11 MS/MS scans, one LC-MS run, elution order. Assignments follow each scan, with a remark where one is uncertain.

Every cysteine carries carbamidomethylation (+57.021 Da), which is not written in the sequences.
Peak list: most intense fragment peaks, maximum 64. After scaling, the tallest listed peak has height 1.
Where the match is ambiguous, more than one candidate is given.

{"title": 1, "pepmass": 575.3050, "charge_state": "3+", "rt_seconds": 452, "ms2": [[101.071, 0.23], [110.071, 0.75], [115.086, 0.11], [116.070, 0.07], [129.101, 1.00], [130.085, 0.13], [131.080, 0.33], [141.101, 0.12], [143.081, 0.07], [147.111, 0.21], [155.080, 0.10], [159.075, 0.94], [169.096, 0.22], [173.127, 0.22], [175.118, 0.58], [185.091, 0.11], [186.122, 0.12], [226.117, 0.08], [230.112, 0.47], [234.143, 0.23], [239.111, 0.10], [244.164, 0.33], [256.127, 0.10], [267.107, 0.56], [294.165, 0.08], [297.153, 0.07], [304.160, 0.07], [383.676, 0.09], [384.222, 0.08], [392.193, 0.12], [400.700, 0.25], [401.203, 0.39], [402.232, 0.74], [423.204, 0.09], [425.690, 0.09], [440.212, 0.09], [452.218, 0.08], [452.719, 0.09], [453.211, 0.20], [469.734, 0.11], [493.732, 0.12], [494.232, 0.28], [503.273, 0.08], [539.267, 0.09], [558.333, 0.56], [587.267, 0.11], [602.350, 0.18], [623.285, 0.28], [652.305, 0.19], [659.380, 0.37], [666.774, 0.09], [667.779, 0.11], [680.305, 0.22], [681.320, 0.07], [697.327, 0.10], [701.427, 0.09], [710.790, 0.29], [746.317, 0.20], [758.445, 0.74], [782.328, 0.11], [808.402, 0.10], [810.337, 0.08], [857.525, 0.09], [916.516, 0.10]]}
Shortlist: no confident match

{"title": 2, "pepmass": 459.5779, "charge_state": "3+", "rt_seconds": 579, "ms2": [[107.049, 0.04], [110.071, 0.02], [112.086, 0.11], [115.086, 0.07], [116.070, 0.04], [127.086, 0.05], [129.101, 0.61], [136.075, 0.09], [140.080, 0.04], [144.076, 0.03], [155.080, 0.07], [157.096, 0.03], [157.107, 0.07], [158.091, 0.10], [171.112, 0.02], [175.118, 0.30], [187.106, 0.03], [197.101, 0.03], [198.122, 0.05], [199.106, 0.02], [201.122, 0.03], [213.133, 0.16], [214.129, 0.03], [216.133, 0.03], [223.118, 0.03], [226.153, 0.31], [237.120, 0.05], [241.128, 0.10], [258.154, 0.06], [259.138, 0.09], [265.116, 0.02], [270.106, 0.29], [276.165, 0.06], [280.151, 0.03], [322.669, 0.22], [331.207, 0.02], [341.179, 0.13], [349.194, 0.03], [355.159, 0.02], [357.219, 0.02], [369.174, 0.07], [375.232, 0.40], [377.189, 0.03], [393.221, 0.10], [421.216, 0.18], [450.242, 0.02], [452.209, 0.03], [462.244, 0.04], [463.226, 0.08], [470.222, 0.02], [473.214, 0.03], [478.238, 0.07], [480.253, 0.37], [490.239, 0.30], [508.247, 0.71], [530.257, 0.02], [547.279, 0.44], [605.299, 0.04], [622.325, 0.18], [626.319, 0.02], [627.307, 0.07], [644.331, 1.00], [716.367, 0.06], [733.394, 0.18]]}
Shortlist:
* RTYSPKPGDVTR (0.99)
Peak identities: y1 = 175.118; y2 = 276.165; y3 = 375.232; y5 = 547.279; y6 = 644.331; y6 2+ = 322.669; b2 = 258.154; b3 = 421.216; b4 = 508.247; b5 = 605.299; b6 = 733.394; y1-H2O = 157.107; y1-NH3 = 158.091; y2-NH3 = 259.138; y3-H2O = 357.219; y4-NH3 2+ = 237.120; y5-NH3 = 530.257; y6-H2O = 626.319; y6-NH3 = 627.307; b2-NH3 = 241.128; b4-H2O = 490.239; b6-NH3 = 716.367; a3 = 393.221; a4 = 480.253; PG-CO internal = 127.086; PG internal = 155.080; VT internal = 201.122; PK internal = 226.153; TY internal = 265.116; PGD internal = 270.106; PGDV internal = 369.174; PGDVT internal = 470.222; imm(R-NH3) = 112.086; imm(Y) = 136.075

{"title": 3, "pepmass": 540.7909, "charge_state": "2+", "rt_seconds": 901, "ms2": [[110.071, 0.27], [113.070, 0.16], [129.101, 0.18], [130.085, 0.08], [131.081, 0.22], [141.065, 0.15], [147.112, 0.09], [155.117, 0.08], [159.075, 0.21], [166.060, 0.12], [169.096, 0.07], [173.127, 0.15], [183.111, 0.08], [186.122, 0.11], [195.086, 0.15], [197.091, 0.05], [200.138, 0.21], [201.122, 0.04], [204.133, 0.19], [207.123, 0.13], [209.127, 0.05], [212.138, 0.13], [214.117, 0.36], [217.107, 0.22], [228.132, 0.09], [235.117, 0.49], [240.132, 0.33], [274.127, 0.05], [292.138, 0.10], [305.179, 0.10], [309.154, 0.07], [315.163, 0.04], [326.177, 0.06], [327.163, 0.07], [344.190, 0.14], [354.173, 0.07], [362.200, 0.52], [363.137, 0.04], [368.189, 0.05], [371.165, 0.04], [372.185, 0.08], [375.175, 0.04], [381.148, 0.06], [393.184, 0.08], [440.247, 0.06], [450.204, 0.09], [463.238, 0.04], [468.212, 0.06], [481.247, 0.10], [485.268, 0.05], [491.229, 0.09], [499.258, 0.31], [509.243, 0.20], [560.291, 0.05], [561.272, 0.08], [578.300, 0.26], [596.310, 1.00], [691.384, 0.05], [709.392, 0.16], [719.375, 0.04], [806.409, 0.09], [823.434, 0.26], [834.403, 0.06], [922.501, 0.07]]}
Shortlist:
* GTVNLPHGTGK (0.99)
Peak identities: y1 = 147.112; y2 = 204.133; y3 = 305.179; y4 = 362.200; y5 = 499.258; y6 = 596.310; y7 = 709.392; y8 = 823.434; y9 = 922.501; b2 = 159.075; b4 = 372.185; b5 = 485.268; b7 = 719.375; y1-H2O = 129.101; y1-NH3 = 130.085; y2-H2O = 186.122; y4-H2O = 344.190; y5-H2O = 481.247; y6-H2O = 578.300; y7-H2O = 691.384; y8-NH3 = 806.409; b2-H2O = 141.065; b3-H2O = 240.132; b4-H2O = 354.173; a2 = 131.081; TV-CO internal = 173.127; TV-H2O internal = 183.111; HG internal = 195.086; NL-CO internal = 200.138; TV internal = 201.122; PH-CO internal = 207.123; VN internal = 214.117; NL internal = 228.132; PH internal = 235.117; PHG internal = 292.138; TVN internal = 315.163; PHGT internal = 393.184; PHGTG internal = 450.204; imm(H) = 110.071

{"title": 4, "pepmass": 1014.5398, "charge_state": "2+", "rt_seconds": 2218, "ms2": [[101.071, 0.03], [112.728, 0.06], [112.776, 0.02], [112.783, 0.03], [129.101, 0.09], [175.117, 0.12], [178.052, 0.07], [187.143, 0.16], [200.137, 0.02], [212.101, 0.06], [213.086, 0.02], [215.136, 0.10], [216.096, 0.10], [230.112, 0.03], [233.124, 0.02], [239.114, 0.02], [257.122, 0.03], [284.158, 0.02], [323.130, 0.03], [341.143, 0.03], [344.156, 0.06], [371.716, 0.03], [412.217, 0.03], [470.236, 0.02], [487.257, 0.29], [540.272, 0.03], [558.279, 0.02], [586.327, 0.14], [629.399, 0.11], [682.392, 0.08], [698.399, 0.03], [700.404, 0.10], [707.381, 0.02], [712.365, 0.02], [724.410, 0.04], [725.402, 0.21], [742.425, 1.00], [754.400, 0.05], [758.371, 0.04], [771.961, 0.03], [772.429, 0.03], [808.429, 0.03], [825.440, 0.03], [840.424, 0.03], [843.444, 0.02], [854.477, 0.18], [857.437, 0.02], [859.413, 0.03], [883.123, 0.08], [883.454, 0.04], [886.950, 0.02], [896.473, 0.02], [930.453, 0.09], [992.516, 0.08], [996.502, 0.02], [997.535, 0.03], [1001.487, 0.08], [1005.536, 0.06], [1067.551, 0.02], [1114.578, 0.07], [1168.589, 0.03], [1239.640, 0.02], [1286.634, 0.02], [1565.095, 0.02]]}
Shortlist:
* TLSQQTLAATGVDPNTRVR (0.90)
Peak identities: y1 = 175.117; y6 = 742.425; y7 = 857.437; y10 = 1114.578; b2 = 215.136; b5 = 558.279; b8 = 843.444; b13 = 1286.634; y6-H2O = 724.410; y6-NH3 = 725.402; y7-NH3 = 840.424; y9-NH3 = 996.502; y11-NH3 = 1168.589; y12-NH3 = 1239.640; b3-H2O = 284.158; b4-H2O = 412.217; b5-H2O = 540.272; b7-H2O = 754.400; b8-H2O = 825.440; b9-H2O = 896.473; b10-H2O = 997.535; a2 = 187.143; prec-H2O 2+ = 1005.536; PN internal = 212.101; DP internal = 213.086; SQ internal = 216.096; QT internal = 230.112; QQ internal = 257.122; imm(Q) = 101.071

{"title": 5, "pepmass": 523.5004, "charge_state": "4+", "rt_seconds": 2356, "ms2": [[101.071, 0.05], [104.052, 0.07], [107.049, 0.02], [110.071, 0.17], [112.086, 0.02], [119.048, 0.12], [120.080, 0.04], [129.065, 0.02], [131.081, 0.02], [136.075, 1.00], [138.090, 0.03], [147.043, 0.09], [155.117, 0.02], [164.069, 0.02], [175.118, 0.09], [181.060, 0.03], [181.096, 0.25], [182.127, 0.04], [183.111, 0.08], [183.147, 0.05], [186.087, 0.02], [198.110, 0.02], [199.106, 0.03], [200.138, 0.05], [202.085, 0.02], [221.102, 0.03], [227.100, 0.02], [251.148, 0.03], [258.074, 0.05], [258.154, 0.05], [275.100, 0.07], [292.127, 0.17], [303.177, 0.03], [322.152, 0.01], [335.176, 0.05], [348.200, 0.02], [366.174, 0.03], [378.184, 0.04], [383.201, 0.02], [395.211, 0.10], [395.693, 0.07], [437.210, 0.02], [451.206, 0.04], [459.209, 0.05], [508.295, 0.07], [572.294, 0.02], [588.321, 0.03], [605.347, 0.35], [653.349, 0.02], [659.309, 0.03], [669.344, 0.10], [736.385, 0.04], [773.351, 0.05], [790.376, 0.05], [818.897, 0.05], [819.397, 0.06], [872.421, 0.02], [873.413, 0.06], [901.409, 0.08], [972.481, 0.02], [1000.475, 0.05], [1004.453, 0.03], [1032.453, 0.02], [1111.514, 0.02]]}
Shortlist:
* YQVPERFEGGQMPLHM(ox)R (0.90)
Peak identities: y1 = 175.118; y2 = 322.152; y3 = 459.209; y4 = 572.294; y5 = 669.344; y5 2+ = 335.176; b2 = 292.127; y2-CH4SO = 258.154; y3-CH4SO = 395.211; y4-CH4SO = 508.295; y5-CH4SO = 605.347; y5-CH4SO 2+ = 303.177; y6-CH4SO = 736.385; b2-NH3 = 275.100; GQ internal = 186.087; PE-CO internal = 199.106; PE internal = 227.100; LH internal = 251.148; PLH internal = 348.200; PER internal = 383.201; PERFE internal = 659.309; imm(Q) = 101.071; imm(M) = 104.052; imm(H) = 110.071; imm(R-NH3) = 112.086; imm(F) = 120.080; imm(Y) = 136.075

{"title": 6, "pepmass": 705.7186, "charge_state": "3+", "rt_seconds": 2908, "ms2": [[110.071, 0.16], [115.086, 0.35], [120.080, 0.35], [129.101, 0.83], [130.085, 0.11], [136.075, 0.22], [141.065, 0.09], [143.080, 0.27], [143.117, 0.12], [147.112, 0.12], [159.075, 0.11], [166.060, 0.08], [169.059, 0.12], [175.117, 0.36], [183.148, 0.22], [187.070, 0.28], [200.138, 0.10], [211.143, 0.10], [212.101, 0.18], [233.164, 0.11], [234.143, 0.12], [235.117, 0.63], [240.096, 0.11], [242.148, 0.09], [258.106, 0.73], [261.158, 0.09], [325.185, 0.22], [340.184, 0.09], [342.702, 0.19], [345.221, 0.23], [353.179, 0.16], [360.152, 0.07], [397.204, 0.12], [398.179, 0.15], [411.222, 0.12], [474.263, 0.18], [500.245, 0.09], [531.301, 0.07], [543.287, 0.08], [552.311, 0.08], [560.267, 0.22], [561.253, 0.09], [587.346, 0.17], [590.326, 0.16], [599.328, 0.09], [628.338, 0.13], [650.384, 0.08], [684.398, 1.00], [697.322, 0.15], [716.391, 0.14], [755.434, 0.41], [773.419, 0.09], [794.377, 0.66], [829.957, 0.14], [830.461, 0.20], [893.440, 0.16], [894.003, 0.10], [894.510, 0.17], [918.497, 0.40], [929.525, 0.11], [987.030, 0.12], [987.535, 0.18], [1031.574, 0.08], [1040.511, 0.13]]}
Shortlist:
* AADAKIDRDKLYAPLEAVR (0.99)
Peak identities: y1 = 175.117; y3 = 345.221; y4 = 474.263; y5 = 587.346; y6 = 684.398; y6 2+ = 342.702; y7 = 755.434; y8 = 918.497; y9 = 1031.574; y13 2+ = 773.419; y14 2+ = 829.957; y15 2+ = 894.003; y16 2+ = 929.525; y17 2+ = 987.030; b2 = 143.080; b3 = 258.106; b11 2+ = 599.328; b3-H2O = 240.096; b6-H2O = 552.311; b11-H2O 2+ = 590.326; a2 = 115.086; AD-CO internal = 159.075; PL-CO internal = 183.148; AD internal = 187.070; AK internal = 200.138; PL internal = 211.143; PLE internal = 340.184; APLE internal = 411.222; IDRD internal = 500.245; imm(Y) = 136.075; y14 2+ M+1 = 830.461; y15 2+ M+1 = 894.510; y17 2+ M+1 = 987.535

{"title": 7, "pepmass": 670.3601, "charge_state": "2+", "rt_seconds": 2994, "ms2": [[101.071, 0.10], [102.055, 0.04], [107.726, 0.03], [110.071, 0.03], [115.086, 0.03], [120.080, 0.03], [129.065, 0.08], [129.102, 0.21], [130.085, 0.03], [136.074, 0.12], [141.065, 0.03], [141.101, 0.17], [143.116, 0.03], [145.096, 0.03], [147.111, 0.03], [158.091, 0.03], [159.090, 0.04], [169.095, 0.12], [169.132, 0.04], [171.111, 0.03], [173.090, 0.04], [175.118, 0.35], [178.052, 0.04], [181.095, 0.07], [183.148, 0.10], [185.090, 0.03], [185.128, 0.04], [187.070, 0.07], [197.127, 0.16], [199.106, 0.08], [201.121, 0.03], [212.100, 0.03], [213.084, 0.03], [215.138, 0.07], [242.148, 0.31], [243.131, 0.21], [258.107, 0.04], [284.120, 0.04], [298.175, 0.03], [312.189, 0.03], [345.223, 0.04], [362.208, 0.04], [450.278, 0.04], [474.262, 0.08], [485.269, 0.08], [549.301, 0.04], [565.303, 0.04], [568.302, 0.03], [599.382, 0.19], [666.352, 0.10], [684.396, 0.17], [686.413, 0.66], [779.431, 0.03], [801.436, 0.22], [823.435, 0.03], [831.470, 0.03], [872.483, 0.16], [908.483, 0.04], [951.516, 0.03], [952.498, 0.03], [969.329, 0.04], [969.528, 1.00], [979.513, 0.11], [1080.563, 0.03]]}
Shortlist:
* GALEPADSPTLLR (0.99)
Peak identities: y1 = 175.118; y5 = 599.382; y6 = 686.413; y7 = 801.436; y8 = 872.483; y9 = 969.528; y9 2+ = 485.269; b2 = 129.065; b3 = 242.148; y1-NH3 = 158.091; y9-H2O = 951.516; y9-NH3 = 952.498; y10-H2O = 1080.563; a2 = 101.071; PA-CO internal = 141.101; PA internal = 169.095; PT-CO internal = 171.111; PT-H2O internal = 181.095; SP internal = 185.090; AL internal = 185.128; AD internal = 187.070; TL-H2O internal = 197.127; PT internal = 199.106; TL internal = 215.138; LE internal = 243.131; PAD internal = 284.120; PTL internal = 312.189; imm(E) = 102.055

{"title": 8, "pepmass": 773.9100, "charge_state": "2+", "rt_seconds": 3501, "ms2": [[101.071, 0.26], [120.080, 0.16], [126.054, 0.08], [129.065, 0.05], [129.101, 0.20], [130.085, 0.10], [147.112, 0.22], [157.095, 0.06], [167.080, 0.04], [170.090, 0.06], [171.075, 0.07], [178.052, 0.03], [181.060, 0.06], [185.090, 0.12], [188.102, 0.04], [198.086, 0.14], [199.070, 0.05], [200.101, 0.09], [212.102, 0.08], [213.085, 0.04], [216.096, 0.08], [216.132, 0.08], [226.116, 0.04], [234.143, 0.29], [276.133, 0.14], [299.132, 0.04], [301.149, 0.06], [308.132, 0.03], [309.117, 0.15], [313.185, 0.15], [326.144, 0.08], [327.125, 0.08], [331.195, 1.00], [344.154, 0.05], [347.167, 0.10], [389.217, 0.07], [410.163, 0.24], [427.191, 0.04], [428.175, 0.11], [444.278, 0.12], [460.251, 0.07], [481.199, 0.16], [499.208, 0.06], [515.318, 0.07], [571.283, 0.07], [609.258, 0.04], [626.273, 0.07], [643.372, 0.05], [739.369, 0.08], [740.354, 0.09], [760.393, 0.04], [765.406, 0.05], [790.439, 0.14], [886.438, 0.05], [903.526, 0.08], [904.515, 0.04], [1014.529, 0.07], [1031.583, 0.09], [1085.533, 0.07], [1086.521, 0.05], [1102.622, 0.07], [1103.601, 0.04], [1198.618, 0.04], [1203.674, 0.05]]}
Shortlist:
* QSQTAQLFQALPSK (0.99)
Peak identities: y1 = 147.112; y2 = 234.143; y3 = 331.195; y4 = 444.278; y5 = 515.318; y6 = 643.372; y7 = 790.439; y8 = 903.526; y9 = 1031.583; y10 = 1102.622; y11 = 1203.674; b2 = 216.096; b3 = 344.154; y1-H2O = 129.101; y1-NH3 = 130.085; y2-H2O = 216.132; y3-H2O = 313.185; b2-H2O = 198.086; b2-NH3 = 199.070; b3-H2O = 326.144; b3-NH3 = 327.125; b4-H2O = 427.191; b4-NH3 = 428.175; b5-NH3 = 499.208; b7-H2O = 739.369; b7-NH3 = 740.354; b8-H2O = 886.438; b10-H2O = 1085.533; b10-NH3 = 1086.521; b11-H2O = 1198.618; a1 = 101.071; a2 = 188.102; PS-CO internal = 157.095; PS-H2O internal = 167.080; PS internal = 185.090; AQ internal = 200.101; FQ internal = 276.133; QTA internal = 301.149; FQA internal = 347.167; QLF internal = 389.217; AQLF internal = 460.251; imm(F) = 120.080

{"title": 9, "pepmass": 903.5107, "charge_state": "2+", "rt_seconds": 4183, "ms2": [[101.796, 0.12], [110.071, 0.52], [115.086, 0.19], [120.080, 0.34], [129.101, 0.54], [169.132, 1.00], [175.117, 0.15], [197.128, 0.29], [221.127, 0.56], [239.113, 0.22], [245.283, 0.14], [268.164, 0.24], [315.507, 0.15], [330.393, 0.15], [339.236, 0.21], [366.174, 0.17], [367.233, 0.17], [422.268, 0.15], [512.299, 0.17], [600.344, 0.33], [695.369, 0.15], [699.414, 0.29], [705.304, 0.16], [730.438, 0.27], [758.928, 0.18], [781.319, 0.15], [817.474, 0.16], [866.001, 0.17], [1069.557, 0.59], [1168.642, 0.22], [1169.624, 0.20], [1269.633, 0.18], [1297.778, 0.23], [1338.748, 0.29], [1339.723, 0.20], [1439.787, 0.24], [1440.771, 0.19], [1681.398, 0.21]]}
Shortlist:
* LGPVTGLVNNAAVTGPLGR (0.90)
Peak identities: y1 = 175.117; y6 = 600.344; y7 = 699.414; y11 = 1069.557; y12 = 1168.642; y14 = 1338.748; y15 = 1439.787; b3 = 268.164; b4 = 367.233; a4 = 339.236

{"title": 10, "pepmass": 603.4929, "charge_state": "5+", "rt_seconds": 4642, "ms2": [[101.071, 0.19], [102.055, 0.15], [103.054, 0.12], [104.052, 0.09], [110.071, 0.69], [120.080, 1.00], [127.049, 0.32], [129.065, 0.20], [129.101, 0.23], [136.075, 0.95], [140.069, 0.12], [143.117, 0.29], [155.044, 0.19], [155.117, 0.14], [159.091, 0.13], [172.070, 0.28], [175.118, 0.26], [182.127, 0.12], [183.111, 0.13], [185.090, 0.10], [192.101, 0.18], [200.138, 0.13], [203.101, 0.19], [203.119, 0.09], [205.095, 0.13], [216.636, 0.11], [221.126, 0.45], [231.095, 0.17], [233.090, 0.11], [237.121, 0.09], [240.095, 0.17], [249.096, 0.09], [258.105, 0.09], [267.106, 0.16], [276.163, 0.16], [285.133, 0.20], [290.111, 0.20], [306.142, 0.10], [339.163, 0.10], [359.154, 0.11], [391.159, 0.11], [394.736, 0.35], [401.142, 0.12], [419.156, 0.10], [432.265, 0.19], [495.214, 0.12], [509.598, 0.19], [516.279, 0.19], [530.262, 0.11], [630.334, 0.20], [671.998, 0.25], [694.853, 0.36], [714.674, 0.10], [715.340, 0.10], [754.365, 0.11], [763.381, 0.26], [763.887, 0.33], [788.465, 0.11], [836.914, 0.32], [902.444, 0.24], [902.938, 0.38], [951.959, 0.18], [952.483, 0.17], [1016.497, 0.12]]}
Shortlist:
* GNYTFGLTEQVMFHEIDQDKIDRTR (0.99)
Peak identities: y1 = 175.118; y2 = 276.163; y3 = 432.265; y3 2+ = 216.636; y6 = 788.465; y6 2+ = 394.736; y8 2+ = 516.279; y10 2+ = 630.334; y11 2+ = 694.853; y12 2+ = 763.381; y13 2+ = 836.914; y14 2+ = 902.444; y15 2+ = 951.959; y18 3+ = 754.365; b2 = 172.070; y4-NH3 = 530.262; b2-NH3 = 155.044; b4-NH3 = 419.156; TE-CO internal = 203.101; FG internal = 205.095; TE internal = 231.095; EQ-H2O internal = 240.095; HE-H2O internal = 249.096; EQ internal = 258.105; HE internal = 267.106; FH internal = 285.133; TFG internal = 306.142; TEQ internal = 359.154; HEID internal = 495.214; imm(Q) = 101.071; imm(E) = 102.055; imm(M) = 104.052; imm(H) = 110.071; imm(F) = 120.080; imm(Y) = 136.075; y12 2+ M+1 = 763.887; y14 2+ M+1 = 902.938

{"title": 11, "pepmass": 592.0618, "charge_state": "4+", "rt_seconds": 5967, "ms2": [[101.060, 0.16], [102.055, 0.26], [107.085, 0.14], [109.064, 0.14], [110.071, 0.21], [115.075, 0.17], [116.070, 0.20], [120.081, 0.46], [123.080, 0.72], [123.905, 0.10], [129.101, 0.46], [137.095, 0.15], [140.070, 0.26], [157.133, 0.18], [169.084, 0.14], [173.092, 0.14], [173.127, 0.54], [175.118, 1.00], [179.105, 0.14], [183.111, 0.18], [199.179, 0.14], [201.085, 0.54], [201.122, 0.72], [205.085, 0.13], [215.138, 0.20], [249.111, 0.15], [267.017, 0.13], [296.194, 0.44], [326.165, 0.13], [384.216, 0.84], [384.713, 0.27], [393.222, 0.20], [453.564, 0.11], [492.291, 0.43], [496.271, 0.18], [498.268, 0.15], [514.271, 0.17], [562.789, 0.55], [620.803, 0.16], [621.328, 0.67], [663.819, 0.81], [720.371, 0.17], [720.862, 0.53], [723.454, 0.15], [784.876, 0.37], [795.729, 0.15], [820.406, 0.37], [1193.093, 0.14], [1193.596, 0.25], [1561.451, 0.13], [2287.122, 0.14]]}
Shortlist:
* LSLLAEVAELSDEIDVHRAER (0.90)
Peak identities: y1 = 175.118; y6 2+ = 384.216; y8 2+ = 498.268; y9 2+ = 562.789; y11 2+ = 663.819; y12 2+ = 720.371; y13 2+ = 784.876; y14 2+ = 820.406; b2 = 201.122; y4-NH3 = 514.271; y5-NH3 2+ = 326.165; b2-H2O = 183.111; b3-H2O = 296.194; a2 = 173.127; AE-CO internal = 173.092; AE internal = 201.085; imm(E) = 102.055; imm(H) = 110.071

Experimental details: Source species: Streptomyces coelicolor A3(2). Conditions of this sample: strain: A3(2); material: 70S ribosome fraction; genotype: wblC deletion mutant; treatment: tetracycline; dose: 0.25 µg/ml; time: 2 h. Peptides were produced with trypsin as the protease. Acquisition details: instrument Q Exactive, fragmentation HCD.